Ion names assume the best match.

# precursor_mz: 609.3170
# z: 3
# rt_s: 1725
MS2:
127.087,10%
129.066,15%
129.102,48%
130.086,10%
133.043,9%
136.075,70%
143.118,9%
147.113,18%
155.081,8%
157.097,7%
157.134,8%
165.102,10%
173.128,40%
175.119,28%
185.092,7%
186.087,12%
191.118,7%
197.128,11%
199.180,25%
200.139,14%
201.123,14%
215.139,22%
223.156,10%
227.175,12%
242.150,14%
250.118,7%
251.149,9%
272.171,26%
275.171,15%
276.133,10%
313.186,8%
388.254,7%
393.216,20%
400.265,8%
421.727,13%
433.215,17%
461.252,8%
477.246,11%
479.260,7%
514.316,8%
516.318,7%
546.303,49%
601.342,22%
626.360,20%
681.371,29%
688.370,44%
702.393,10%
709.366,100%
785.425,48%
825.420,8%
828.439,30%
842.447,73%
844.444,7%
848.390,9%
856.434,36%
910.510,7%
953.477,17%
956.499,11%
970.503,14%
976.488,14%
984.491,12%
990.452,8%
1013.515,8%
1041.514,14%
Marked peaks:
y1: 175.119
y2: 272.171
y3: 400.265
y5: 601.342
y6: 688.370
y7: 785.425
y7(2+): 393.216
y8: 842.447
y8(2+): 421.727
y9: 970.503
b3: 433.215
b4: 546.303
b5: 709.366
b6: 856.434
b7: 984.491
b8: 1041.514
y8-17: 825.420
y9-17: 953.477
y9-17(2+): 477.246
a5: 681.371
a6: 828.439
a7: 956.499
a8: 1013.515
int. GP-28: 127.087
int. GP: 155.081
int. PS-28: 157.097
int. PS: 185.092
int. QG: 186.087
int. FQ: 276.133
imm. Y: 136.075
First choice: RFELYFQGPSSNKPR
Assignment confidence: very strong, 99%
Not ruled out: none found
Modified residues: none | Chemical formula: C83H124N24O23 | Matched intensity: 63% | Protein match: DNA replication licensing factor MCM7 (MCM7, P33993) | Residues: 133-147 | Protein's organism: Homo sapiens | Order not shown by the fragments: R1-E3, S11-N12

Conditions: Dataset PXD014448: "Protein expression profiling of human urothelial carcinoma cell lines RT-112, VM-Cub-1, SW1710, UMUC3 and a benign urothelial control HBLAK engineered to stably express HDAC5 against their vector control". Sample organism: Homo sapiens. Sample details: strain: SW1710; material: cultured cells; genotype: HDAC5 overexpression (lentiviral); health: urothelial carcinoma; medium: DMEM GlutaMAX with 10% fetal calf serum. Digested with trypsin. Acquisition: HCD on Q Exactive.